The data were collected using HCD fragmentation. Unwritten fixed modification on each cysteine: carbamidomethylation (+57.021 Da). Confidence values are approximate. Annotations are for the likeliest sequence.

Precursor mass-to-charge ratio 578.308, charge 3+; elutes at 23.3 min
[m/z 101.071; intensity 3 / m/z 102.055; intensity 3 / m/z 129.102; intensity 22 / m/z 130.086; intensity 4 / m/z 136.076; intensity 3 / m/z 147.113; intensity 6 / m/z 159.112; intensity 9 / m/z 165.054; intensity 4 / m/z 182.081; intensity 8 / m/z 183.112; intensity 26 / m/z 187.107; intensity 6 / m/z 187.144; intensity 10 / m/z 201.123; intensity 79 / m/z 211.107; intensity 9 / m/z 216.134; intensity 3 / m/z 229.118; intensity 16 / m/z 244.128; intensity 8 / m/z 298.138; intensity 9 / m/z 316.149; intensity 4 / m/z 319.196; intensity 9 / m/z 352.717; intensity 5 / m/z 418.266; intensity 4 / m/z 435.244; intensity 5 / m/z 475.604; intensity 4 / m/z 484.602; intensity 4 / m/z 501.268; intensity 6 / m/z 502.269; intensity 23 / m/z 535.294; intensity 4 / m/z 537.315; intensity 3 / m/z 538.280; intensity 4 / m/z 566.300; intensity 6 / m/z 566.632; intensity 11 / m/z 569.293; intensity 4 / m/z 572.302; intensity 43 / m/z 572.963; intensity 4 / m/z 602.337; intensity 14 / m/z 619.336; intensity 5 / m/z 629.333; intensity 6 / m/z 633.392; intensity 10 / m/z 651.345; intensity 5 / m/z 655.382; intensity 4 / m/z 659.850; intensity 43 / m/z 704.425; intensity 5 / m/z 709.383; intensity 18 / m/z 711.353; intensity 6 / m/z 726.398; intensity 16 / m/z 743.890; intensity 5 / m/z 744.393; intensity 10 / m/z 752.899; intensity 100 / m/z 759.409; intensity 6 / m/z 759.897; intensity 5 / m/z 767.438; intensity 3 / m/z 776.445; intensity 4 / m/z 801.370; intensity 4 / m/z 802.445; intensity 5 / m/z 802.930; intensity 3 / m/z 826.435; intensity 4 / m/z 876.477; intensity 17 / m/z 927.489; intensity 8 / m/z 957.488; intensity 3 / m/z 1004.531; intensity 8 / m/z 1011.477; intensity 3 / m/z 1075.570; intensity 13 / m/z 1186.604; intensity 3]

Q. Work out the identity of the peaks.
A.
y1 +K: 147.113
y3 +TA: 319.196
y4 +V: 418.266
y6 +SK: 633.392
y7 +A: 704.425
y7 2+: 352.717
y9 +GD: 876.477
y10 +Q: 1004.531
y11 +A: 1075.570
y12 2+ +K: 602.337
y13 2+ +D: 659.850
y14 2+ +V: 709.383
y15 2+ +S: 752.899
y15 3+: 502.269
y16 3+ +V: 535.294
b2 +EV: 229.118
b3 +S: 316.149
y1-H2O: 129.102
y1-NH3: 130.086
y15-H2O 2+: 743.890
y15-NH3 2+: 744.393
b2-H2O: 211.107
b3-H2O: 298.138
b10-H2O: 1011.477
a1: 102.055
a2: 201.123
precursor-H2O 3+: 572.302
internal VS-CO: 159.112
internal VS: 187.107
internal SK: 216.134
internal DK: 244.128
Imm-Q: 101.071

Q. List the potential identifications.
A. EVSVDKAQGDASKVTAK - 0.99